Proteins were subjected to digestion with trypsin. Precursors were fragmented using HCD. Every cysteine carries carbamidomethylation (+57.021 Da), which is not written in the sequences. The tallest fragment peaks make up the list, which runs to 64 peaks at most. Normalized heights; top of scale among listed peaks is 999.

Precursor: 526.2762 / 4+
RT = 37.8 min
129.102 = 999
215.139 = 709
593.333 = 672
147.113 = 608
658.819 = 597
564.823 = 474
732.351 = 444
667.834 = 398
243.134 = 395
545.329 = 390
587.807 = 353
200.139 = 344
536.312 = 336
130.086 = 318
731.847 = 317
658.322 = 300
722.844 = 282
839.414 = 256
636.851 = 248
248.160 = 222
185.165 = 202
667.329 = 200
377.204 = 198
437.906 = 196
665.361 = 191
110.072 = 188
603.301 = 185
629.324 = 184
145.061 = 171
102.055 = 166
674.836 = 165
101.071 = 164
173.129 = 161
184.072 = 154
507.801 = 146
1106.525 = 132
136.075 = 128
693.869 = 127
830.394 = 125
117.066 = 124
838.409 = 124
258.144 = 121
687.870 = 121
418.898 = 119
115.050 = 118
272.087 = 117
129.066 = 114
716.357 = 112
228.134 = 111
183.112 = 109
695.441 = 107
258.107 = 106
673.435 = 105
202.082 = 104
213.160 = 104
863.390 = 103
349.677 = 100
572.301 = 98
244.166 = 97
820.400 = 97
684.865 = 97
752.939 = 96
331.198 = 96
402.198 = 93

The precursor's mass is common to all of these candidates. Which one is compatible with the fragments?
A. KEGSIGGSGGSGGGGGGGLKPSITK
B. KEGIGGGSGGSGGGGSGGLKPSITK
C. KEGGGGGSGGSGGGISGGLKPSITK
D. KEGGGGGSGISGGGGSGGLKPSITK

A.

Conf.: 99%
Annotation: 102.055 imm E, 129.102 y(1)-18, 130.086 y(1)-17, 147.113 y(1), 184.072 GGS-18 internal, 202.082 GGS internal, 228.134 IGG internal, 248.160 y(2), 258.144 b(2), 349.677 b(8)-18^2, 402.198 b(4), 507.801 y(11)^2, 536.312 y(12)^2, 545.329 y(5), 564.823 y(13)^2, 572.301 b(6), 593.333 y(14)^2, 629.324 b(7), 636.851 y(15)^2, 665.361 y(16)^2, 684.865 y(17)-18^2, 693.869 y(17)^2, 716.357 b(8), 830.394 b(10)